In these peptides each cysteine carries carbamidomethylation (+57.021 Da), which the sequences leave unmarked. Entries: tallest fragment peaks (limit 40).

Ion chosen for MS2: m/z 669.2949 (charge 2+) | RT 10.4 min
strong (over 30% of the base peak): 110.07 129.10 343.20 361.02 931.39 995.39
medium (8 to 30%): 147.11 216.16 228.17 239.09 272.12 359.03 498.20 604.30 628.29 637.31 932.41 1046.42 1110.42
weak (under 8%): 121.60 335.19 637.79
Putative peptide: VKDPDAADM[Oxidation]M[Oxidation]GR
Reliability: tentative, 60%
Matched peaks:
995.39,y9
343.20,b3
931.39,y9-CH4SO
228.17,b2
1046.42,y10-CH4SO
1110.42,y10
498.20,y9^2

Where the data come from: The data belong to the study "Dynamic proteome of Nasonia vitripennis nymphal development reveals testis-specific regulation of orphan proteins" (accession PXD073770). The sample material stems from Nasonia vitripennis. For digestion, trypsin was used. Note that the instrument was Q Exactive HF.